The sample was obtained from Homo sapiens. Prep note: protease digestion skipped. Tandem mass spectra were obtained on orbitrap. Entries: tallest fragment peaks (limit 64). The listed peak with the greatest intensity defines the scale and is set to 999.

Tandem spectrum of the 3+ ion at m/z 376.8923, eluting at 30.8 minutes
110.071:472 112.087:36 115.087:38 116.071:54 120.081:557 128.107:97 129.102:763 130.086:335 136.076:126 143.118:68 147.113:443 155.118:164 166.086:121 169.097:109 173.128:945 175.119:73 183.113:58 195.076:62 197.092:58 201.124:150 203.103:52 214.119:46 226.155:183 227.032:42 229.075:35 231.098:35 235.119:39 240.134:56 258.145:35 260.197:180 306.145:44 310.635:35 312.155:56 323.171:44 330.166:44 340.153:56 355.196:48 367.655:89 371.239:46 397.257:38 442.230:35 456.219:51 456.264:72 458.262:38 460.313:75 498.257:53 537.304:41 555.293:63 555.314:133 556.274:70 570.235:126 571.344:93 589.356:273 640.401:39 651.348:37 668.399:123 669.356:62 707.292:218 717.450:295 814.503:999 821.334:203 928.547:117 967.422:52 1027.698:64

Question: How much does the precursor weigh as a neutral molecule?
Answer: By the relation M = (m/z − 1.00728) × 3, M is 1127.655 Da.

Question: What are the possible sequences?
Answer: TVNPKESILK (0.99)

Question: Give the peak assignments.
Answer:
* 147.11 = y1
* 260.20 = y2
* 460.31 = y4
* 589.36 = y5
* 717.45 = y6
* 814.50 = y7
* 928.55 = y8
* 201.12 = b2
* 669.36 = b6
* 129.10 = y1-H2O
* 130.09 = y1-NH3
* 571.34 = y5-H2O
* 456.26 = y8-NH3(2+)
* 183.11 = b2-H2O
* 651.35 = b6-H2O
* 173.13 = a2
* 214.12 = int(VN)
* 226.16 = int(PK)
* 240.13 = int(KE-H2O)
* 258.15 = int(KE)
* 312.16 = int(ESI-H2O)
* 330.17 = int(ESI)
* 355.20 = int(PKE)
* 442.23 = int(PKES)
* 458.26 = int(KESI)
* 555.31 = int(PKESI)
* 668.40 = int(PKESIL)